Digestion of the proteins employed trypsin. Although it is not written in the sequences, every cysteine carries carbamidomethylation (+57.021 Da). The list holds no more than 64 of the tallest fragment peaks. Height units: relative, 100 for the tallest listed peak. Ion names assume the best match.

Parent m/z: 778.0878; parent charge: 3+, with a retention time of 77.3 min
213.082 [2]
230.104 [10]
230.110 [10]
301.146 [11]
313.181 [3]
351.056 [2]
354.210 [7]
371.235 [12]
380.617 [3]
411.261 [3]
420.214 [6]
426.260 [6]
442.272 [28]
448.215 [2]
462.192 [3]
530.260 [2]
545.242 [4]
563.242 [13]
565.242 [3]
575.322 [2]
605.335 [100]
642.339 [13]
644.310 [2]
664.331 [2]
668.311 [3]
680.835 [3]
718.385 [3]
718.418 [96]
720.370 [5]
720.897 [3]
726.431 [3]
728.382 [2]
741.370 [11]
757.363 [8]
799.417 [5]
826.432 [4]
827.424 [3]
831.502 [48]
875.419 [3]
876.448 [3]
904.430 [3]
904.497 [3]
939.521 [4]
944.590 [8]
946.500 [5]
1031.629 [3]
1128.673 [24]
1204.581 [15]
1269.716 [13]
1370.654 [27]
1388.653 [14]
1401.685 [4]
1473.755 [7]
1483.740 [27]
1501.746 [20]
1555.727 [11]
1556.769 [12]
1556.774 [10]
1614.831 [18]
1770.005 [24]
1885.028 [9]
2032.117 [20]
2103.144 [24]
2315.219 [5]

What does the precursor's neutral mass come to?
2331.242 Da, found by subtracting 1.00728 from the m/z and multiplying the difference by 3.

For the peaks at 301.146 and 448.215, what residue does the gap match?
Difference 147.069, in line with phenylalanine (F) (residue mass 147.068).

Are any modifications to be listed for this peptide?
No, none to report.

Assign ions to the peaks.
m/z 371.24: y3 +PVR
m/z 442.27: y4 +A
m/z 605.34: y5 +Y
m/z 718.42: y6 +I
m/z 831.50: y7 +I
m/z 944.59: y8 +L
m/z 1031.63: y9 +S
m/z 1128.67: y10 +P
m/z 1770.01: y16
m/z 1885.03: y17 +D
m/z 2032.12: y18 +F
m/z 2103.14: y19 +A
m/z 230.11: b2 +TQ
m/z 301.15: b3 +A
m/z 448.22: b4 +F
m/z 563.24: b5 +D
m/z 875.42: b8 +PSK
m/z 1204.58: b11 +LTD
m/z 1388.65: b13 +PS
m/z 1501.75: b14 +L
m/z 1614.83: b15 +I
m/z 354.21: y3-NH3
m/z 720.90: y13-NH3^2
m/z 213.08: b2-NH3
m/z 545.24: b5-H2O
m/z 1370.65: b13-H2O
m/z 1483.74: b14-H2O
m/z 799.42: b15-NH3^2
m/z 1473.76: a14
m/z 462.19: internal QAFD
m/z 642.34: internal PSKLTD

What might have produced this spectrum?
TQAFDPSKLTDPSLIIYAPVR - confident, 99%

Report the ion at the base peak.
The peak at m/z 605.335 belongs to y5, i.e. the last 5 residues (YAPVR), charge 1+.